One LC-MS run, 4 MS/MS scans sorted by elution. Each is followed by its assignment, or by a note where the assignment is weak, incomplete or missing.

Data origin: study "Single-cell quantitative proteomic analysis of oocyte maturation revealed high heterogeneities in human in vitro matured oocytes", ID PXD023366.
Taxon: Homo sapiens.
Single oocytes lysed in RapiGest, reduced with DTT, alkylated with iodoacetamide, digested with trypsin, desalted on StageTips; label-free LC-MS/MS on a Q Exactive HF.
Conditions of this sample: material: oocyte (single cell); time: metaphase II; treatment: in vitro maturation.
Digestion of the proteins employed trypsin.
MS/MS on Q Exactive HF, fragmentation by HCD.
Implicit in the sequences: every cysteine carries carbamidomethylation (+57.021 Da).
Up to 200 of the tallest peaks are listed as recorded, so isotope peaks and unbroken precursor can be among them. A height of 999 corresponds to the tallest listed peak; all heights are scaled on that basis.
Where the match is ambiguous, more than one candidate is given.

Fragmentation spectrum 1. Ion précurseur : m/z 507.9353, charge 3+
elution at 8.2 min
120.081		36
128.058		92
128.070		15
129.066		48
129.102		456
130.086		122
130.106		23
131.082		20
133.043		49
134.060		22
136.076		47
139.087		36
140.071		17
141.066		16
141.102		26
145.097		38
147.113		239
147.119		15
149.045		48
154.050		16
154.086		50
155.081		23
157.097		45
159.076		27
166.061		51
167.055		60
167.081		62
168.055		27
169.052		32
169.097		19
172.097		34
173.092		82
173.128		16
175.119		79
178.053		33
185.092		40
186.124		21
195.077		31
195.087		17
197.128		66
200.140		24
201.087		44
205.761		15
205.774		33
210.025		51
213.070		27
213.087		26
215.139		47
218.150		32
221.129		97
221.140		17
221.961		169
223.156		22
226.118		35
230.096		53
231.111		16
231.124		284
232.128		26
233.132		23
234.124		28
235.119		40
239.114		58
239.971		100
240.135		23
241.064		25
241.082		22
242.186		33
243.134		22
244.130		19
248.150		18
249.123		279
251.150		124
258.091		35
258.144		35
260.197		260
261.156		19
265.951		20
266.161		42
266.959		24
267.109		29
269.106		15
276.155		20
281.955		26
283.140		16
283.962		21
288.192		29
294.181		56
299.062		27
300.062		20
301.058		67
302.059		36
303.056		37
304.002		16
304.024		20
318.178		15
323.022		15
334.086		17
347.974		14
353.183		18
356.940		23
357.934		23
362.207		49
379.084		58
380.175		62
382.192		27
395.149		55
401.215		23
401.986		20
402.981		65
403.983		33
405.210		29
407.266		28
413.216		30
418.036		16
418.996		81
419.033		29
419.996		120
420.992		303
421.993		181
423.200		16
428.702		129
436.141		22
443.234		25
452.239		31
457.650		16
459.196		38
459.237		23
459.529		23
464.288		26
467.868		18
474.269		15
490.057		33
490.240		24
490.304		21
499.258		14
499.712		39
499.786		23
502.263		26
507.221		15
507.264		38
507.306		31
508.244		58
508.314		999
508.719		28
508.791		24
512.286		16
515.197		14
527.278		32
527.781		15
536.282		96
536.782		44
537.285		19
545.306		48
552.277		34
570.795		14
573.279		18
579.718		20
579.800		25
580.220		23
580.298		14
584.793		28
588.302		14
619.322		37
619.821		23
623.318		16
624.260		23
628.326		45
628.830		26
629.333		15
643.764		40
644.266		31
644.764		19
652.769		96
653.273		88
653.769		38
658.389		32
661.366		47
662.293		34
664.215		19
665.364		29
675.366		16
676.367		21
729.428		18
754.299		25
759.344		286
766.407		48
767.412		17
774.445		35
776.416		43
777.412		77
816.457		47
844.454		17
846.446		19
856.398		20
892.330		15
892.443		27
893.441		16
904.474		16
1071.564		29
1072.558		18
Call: KHPSPAHTLFSGNK selected as M+1 (prob. 0.90)
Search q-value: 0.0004; Protein match: Protein N-terminal asparagine amidohydrolase (NTAN1, Q96AB6)
What each peak is: 129.10 = y1-H2O, 147.11 = y1, 130.09 = y1-NH3, 536.28 = y10++, 766.41 = y7, 628.33 = y12++, 536.78 = y10++ M+1, 266.16 = b2, 619.32 = y12-H2O++, 120.08 = imm F, 552.28 = y5, 527.28 = y10-H2O++, 452.24 = y8++, 405.21 = y4, 665.36 = y6, 1071.56 = y10, 628.83 = y12++ M+1, 443.23 = y8-H2O++, 579.80 = y11++, 130.11 = y1-H2O M+1, 619.82 = y12-H2O++ M+1, 131.08 = y2++, 244.13 = y2-NH3, 537.29 = y10++ M+2, 261.16 = y2, 248.15 = b2-H2O, 1072.56 = y10 M+1, 767.41 = y7 M+1, 629.33 = y12++ M+2, 318.18 = y3, 527.78 = y10-H2O++ M+1, 580.30 = y11++ M+1, 570.80 = y11-H2O++

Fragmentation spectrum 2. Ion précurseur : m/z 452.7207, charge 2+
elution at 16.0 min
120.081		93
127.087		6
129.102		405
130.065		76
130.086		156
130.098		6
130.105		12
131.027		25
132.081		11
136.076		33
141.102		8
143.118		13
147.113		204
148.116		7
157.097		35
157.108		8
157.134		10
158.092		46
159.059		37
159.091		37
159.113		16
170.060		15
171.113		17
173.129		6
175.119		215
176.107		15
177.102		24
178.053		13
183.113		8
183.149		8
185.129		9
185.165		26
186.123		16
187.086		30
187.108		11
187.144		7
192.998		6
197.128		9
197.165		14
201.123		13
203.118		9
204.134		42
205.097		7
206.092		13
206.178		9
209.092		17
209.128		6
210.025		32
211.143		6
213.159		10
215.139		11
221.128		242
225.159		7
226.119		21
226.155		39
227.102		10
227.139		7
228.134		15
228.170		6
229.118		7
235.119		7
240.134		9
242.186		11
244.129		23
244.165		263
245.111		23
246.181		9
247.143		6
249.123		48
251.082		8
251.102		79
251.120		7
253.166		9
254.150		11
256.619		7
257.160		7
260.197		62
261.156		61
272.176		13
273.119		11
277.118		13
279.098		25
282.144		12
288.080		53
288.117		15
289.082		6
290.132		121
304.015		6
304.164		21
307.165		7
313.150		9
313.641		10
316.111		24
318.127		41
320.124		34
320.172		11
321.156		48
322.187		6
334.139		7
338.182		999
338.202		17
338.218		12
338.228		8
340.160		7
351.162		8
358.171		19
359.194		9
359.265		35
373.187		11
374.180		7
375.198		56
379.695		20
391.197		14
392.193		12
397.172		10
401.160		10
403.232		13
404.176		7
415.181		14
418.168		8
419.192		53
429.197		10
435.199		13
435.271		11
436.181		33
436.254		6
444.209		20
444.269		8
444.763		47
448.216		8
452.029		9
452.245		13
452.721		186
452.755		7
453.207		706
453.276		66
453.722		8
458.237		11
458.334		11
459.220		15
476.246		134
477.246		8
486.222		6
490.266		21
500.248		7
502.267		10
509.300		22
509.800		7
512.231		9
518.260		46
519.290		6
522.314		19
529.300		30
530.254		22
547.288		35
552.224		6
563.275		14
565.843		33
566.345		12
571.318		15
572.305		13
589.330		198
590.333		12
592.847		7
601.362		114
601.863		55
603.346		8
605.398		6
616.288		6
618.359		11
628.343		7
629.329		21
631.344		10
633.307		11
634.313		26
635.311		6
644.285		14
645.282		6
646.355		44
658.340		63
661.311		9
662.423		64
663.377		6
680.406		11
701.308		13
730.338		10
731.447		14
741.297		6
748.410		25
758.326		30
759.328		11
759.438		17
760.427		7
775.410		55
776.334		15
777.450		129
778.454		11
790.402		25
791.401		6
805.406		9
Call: unassigned

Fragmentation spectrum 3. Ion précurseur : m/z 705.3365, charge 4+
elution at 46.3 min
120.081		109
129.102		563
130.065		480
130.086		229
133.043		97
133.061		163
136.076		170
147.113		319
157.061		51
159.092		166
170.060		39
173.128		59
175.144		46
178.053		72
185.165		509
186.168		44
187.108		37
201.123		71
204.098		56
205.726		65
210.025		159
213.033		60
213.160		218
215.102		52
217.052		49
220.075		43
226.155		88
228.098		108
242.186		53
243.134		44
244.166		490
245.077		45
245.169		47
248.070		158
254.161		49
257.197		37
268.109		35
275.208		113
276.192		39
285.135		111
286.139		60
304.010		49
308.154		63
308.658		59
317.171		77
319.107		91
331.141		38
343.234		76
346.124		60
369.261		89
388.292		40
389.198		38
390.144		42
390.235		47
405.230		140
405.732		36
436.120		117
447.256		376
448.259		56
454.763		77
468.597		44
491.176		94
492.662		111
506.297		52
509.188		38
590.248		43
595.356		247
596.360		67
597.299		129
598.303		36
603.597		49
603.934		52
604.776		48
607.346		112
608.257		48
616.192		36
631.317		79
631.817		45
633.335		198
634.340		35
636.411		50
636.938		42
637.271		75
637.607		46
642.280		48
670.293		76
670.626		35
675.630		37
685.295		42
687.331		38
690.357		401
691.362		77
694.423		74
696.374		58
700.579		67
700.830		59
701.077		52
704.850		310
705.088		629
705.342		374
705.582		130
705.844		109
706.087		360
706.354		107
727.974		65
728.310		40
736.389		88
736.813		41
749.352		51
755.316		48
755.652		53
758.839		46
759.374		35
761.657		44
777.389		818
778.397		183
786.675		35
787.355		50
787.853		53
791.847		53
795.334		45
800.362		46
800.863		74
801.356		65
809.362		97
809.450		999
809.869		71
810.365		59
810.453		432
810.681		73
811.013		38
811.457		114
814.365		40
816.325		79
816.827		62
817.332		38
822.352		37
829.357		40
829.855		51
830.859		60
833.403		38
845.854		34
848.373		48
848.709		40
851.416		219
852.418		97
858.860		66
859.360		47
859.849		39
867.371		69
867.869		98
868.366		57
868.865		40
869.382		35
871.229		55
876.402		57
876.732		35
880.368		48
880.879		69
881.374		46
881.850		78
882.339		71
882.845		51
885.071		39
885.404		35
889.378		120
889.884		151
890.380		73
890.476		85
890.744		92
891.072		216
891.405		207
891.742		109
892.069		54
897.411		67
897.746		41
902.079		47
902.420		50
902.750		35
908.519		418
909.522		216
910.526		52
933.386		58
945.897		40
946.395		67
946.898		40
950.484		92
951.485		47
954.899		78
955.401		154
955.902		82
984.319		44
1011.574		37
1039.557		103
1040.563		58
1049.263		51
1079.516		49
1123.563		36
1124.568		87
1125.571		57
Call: LVRPEVDVM[Oxidation]CTAFHDNEETFLKK + an aluminium ion in place of three protons (+23.958 Da) (site open) (prob. 0.35); else something else (prob. 0.65)
What each peak is: 809.45 = b7, 129.10 = y1-H2O, 185.17 = a2, 810.45 = b7 M+1, 908.52 = b8, 147.11 = y1, 595.36 = b5, 130.09 = y1-NH3, 213.16 = b2, 909.52 = b8 M+1, 405.23 = b7++, 811.46 = b7 M+2, 275.21 = y2, 120.08 = imm F, 133.04 = imm C(cam), 369.26 = b3, 454.76 = b8++, 694.42 = b6, 596.36 = b5 M+1, 700.83 = precursor-H2O++++, 701.08 = precursor-H2O++++ M+1, 910.53 = b8 M+2, 636.41 = y5, 642.28 = b16+++, 186.17 = a2 M+1, 685.30 = b17+++, 388.29 = y3, 257.20 = y2-H2O, 405.73 = b7++ M+1

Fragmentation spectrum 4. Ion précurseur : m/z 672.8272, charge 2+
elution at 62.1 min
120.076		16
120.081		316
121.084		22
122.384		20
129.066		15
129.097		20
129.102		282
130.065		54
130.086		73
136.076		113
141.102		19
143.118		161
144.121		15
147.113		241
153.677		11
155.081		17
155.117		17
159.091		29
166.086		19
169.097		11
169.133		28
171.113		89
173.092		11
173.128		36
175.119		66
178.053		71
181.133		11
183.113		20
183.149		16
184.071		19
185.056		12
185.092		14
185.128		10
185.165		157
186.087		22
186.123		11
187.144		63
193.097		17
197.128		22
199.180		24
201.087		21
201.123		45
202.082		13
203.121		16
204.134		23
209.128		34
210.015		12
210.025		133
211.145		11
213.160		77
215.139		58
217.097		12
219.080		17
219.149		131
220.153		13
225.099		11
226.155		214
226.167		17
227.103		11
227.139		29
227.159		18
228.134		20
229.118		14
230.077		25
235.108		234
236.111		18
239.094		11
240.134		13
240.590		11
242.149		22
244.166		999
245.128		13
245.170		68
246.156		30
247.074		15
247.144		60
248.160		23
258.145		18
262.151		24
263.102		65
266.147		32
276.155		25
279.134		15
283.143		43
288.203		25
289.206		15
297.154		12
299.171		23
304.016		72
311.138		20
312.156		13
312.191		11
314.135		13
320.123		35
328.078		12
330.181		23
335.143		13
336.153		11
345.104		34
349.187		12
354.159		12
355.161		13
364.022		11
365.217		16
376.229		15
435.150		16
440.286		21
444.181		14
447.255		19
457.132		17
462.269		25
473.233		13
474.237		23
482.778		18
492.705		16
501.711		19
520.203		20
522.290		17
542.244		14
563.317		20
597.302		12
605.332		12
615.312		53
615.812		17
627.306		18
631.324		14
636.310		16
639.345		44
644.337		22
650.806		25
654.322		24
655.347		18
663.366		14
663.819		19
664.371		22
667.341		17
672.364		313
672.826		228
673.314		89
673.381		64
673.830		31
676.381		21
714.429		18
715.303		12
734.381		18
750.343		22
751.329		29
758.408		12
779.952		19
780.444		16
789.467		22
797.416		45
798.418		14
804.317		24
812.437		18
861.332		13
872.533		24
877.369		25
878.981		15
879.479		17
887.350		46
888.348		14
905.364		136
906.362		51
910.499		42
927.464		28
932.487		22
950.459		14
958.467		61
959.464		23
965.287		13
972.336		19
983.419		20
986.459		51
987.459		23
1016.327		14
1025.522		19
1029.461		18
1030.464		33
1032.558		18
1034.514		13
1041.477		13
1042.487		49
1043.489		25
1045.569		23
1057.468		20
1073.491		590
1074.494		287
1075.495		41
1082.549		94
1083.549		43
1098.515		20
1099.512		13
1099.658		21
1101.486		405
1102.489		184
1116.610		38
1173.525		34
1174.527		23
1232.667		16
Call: none found